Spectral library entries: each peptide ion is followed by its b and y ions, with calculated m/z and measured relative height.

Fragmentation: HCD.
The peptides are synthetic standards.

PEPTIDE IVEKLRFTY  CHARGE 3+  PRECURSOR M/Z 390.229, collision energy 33
182.081 : 52.0 y1, 213.160 : 8.0 b2
283.129 : 11.0 y2, 414.242 : 26.0 y6 2+
430.197 : 3.0 y3, 478.764 : 10.0 y7 2+
528.298 : 12.0 y8 2+, 586.298 : 36.0 y4
699.382 : 91.0 y5, 827.477 : 100.0 y6
956.520 : 54.0 y7

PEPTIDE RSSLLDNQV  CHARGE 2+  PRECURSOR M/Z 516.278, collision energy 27
118.086 : 10.0 y1, 244.140 : 3.0 b2
246.145 : 9.0 y2, 279.174 : 5.0 b5 2+
331.172 : 3.0 b3, 336.687 : 7.0 b6 2+
360.188 : 5.0 y3, 393.709 : 27.0 b7 2+
444.257 : 53.0 b4, 457.738 : 47.0 b8 2+
475.215 : 3.0 y4, 557.341 : 100.0 b5
588.299 : 2.0 y5, 672.367 : 75.0 b6
786.410 : 40.0 b7, 914.469 : 26.0 b8

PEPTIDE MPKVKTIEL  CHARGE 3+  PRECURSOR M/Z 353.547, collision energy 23
132.102 : 98.0 y1, 229.101 : 4.0 b2
261.145 : 3.0 y2, 343.207 : 3.0 b6 2+
357.195 : 4.0 b3, 399.749 : 23.0 b7 2+
415.771 : 4.0 y7 2+, 456.264 : 6.0 b4
464.297 : 100.0 y8 2+, 584.359 : 3.0 b5
603.371 : 4.0 y5, 685.407 : 7.0 b6
702.440 : 16.0 y6, 798.491 : 7.0 b7
830.535 : 5.0 y7

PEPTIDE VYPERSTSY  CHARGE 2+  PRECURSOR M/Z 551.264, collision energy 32
182.081 : 7.0 y1, 263.139 : 8.0 b2
269.113 : 3.0 y2, 420.198 : 44.0 y7 2+
501.730 : 2.0 y8 2+, 613.294 : 5.0 y5
742.337 : 7.0 y6, 839.389 : 100.0 y7
1002.453 : 2.0 y8

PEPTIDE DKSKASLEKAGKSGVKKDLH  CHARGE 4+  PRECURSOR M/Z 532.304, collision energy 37
156.077 : 100.0 y1, 244.129 : 12.0 b2
269.161 : 30.0 y2, 384.188 : 5.0 y3
512.283 : 14.0 y4, 530.293 : 5.0 b5
534.812 : 8.0 y10 2+, 570.330 : 29.0 y11 2+
599.351 : 14.0 y17 3+, 617.325 : 6.0 b6
622.354 : 10.0 b12 2+, 628.362 : 21.0 y18 3+
634.378 : 12.0 y12 2+, 640.378 : 9.0 y5
730.409 : 5.0 b7, 798.957 : 12.0 y15 2+
807.962 : 5.0 b16 2+, 834.476 : 19.0 y16 2+
859.452 : 6.0 b8, 883.500 : 6.0 y8

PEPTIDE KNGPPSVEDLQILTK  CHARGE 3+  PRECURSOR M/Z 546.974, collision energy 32
147.113 : 64.2 y1, 247.640 : 4.5 b5 2+
248.160 : 64.2 y2, 291.156 : 7.5 b6 2+
300.167 : 7.5 b3, 340.690 : 3.0 b7 2+
358.239 : 6.0 y6 2+, 361.245 : 59.7 y3
397.219 : 26.9 b4, 405.211 : 3.0 b8 2+
462.725 : 9.0 b9 2+, 474.329 : 53.7 y4
519.267 : 3.0 b10 2+, 581.304 : 100.0 b6
602.387 : 49.2 y5, 670.377 : 9.0 y12 2+
680.373 : 61.2 b7, 715.471 : 40.3 y6
809.415 : 10.4 b8, 830.498 : 88.0 y7
924.442 : 34.3 b9, 959.541 : 83.6 y8
1037.526 : 4.5 b10, 1058.609 : 7.5 y9
1145.641 : 4.5 y10, 1165.585 : 9.0 b11

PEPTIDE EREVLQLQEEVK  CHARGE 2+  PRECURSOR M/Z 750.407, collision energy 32
147.113 : 60.0 y1, 246.181 : 69.0 y2
286.151 : 9.0 b2, 375.224 : 15.0 y3
378.206 : 13.0 b6 2+, 415.194 : 6.0 b3
434.748 : 19.0 b7 2+, 498.777 : 13.0 b8 2+
504.266 : 21.0 y4, 514.262 : 20.0 b4
563.299 : 26.0 b9 2+, 627.346 : 33.0 b5
627.820 : 10.0 b10 2+, 632.325 : 13.0 y5
677.354 : 3.0 b11 2+, 685.886 : 25.0 y11 2+
745.409 : 13.0 y6, 755.405 : 63.0 b6
868.489 : 52.0 b7, 873.468 : 7.0 y7
986.552 : 9.0 y8, 996.547 : 39.0 b8
1085.620 : 3.0 y9, 1125.590 : 44.0 b9
1214.663 : 9.0 y10, 1254.632 : 100.0 b10
1353.701 : 36.0 b11